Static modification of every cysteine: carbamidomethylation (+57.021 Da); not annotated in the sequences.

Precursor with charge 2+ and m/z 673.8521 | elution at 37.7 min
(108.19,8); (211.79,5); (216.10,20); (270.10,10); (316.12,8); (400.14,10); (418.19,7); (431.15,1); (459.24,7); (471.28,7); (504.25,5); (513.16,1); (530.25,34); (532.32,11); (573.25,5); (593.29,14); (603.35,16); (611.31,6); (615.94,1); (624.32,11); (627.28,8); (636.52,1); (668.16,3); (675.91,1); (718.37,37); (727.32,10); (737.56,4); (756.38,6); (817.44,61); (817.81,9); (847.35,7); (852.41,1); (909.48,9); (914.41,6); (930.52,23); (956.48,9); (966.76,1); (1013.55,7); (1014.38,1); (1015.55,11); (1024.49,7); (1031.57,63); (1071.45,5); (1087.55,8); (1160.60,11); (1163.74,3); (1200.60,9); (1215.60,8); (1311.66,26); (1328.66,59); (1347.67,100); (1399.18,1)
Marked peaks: 316.12 (b2) | 603.35 (y5) | 611.31 (b5-18) | 718.37 (y6) | 817.44 (y7) | 930.52 (y8) | 1013.55 (y9-18) | 1031.57 (y9) | 1160.60 (y10)
Proposed sequence: WETLVDDLISR
How sure: firm, 99%
Alternative assignments: -
Modifications: none
Chemical formula: C60H95N15O20
Precursor error: +1.4 ppm
Cleavages seen: 6 of 10
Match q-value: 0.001
Measured neutral mass: 1345.690 Da
Stretches of unproven order: D7-R11

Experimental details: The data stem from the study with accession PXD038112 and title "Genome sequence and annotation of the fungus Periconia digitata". Sample species: Periconia digitata. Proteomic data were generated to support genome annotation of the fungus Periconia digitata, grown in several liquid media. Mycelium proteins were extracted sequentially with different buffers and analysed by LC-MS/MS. The proteins underwent trypsin digestion. Instrument | timsTOF Pro.